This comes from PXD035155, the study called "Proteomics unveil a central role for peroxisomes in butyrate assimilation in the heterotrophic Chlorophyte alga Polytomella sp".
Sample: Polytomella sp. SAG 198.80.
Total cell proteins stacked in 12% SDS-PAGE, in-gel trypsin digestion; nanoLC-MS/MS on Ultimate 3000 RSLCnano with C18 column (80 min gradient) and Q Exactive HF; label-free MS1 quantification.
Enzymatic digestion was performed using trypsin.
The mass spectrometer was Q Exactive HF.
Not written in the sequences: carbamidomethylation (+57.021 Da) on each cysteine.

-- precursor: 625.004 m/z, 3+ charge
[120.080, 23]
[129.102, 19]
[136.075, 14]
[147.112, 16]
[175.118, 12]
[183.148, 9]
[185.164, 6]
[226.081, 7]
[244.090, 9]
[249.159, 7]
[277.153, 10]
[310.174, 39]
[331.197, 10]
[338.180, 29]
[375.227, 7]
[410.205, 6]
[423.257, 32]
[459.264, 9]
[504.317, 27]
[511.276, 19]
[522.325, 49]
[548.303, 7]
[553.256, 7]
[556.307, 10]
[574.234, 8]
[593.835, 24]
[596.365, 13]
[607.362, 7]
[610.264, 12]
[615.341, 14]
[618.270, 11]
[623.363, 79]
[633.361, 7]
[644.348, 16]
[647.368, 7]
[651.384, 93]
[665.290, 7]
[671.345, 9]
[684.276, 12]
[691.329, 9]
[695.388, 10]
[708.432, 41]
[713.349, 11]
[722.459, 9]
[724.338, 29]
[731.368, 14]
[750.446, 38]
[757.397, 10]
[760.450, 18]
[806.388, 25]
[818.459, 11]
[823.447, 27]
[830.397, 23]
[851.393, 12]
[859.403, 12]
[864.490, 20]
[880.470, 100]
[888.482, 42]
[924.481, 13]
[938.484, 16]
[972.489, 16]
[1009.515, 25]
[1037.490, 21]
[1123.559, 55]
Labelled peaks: 147.112 (y1) | 310.174 (y2) | 423.257 (y3) | 522.325 (y4) | 708.432 (y6) | 823.447 (y7) | 880.470 (y8) | 1009.515 (y9) | 1123.559 (y10) | 504.317 (b4) | 651.384 (b5) | 750.446 (b6) | 864.490 (b7) | 129.102 (y1-H2O) | 633.361 (b5-H2O) | 722.459 (a6) | 226.081 (internal-NE-H2O) | 244.090 (internal-NE) | 249.159 (internal-LY-CO) | 277.153 (internal-LY) | 410.205 (internal-YFV) | 120.080 (imm(F)) | 136.075 (imm(Y))
Peptide: KVLYFVNEGDSVVLYK
Match confidence: very high
Elemental formula: C89H137N19O25
Matched intensity: 51%
Bonds covered: 11 of 15
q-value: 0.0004
Protein match: TOG domain-containing protein (PPAR00522_LOCUS16125, A0A7S0VCH6)
Precursor neutral mass: 1871.990 Da
Order not fixed by the main ion series: K1-Y4, S11-V12